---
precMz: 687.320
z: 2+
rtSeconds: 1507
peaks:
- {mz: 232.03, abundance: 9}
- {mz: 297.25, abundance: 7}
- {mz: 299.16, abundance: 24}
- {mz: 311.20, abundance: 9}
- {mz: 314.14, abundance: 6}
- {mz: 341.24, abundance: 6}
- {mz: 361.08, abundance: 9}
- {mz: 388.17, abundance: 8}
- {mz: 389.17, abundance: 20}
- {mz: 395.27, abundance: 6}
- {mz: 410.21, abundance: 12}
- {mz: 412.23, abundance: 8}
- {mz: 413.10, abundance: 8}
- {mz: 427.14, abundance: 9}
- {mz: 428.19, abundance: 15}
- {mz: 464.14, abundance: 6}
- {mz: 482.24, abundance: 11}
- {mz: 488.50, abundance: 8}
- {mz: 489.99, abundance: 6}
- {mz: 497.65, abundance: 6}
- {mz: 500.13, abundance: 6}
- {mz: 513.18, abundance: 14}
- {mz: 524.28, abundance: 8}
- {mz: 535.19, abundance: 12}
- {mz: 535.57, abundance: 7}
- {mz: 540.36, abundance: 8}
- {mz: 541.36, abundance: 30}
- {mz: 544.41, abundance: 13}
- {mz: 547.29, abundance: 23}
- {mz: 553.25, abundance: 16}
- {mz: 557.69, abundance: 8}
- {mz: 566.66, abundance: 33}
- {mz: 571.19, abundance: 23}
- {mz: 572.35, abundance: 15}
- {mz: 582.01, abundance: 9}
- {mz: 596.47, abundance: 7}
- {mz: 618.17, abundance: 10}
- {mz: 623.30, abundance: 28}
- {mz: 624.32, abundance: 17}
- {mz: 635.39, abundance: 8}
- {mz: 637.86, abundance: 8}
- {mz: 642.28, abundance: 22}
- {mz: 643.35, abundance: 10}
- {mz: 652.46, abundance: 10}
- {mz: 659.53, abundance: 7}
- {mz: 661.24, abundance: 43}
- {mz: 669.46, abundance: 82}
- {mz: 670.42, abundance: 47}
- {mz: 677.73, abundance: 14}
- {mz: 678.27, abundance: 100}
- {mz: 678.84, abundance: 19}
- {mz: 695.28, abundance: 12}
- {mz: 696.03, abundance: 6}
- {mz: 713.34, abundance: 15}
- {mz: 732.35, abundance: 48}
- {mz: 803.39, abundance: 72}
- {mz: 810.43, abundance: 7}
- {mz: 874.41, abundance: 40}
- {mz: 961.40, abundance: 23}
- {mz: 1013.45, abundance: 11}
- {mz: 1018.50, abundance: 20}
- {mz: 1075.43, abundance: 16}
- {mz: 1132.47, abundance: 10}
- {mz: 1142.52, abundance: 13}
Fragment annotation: 232.03 = y2, 361.08 = y3, 547.29 = y5, 661.24 = y6, 732.35 = y7, 803.39 = y8, 874.41 = y9, 961.40 = y10, 1018.50 = y11, 1075.43 = y12, 1132.47 = y13, 566.66 = y13^2+, 623.30 = y14^2+, 299.16 = b4, 413.10 = b6, 500.13 = b7, 571.19 = b8, 642.28 = b9, 713.34 = b10, 1013.45 = b13, 1142.52 = b14, 395.27 = b6-H2O, 482.24 = b7-H2O, 553.25 = b8-H2O, 695.28 = b10-H2O, 810.43 = b11-NH3, 678.27 = precursor-H2O^2+, 643.35 = b9 isotope
Best match: GALGGGSAAANGEEGR, probability 0.99
Modified residues: none
Calculated mass: 1372.6331 Da
Explained intensity: 57%
Cleavages seen: 12 of 15
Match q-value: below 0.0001
Taxon: Prymnesium parvum
Measured neutral mass: 1372.625 Da
Stretches of unproven order: G1-A2, G12-E13, G15-R16

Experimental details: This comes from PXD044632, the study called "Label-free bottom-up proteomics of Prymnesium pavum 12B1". Biological source: Prymnesium parvum. Sample details: strain: 12B1; material: lyophilized cell pellet; extract: tryptic peptides (urea/SDS lysate). Protease: trypsin. Instrument: Orbitrap Fusion (fragmentation by CID). The fragment scans are low resolution (about ±0.5 m/z).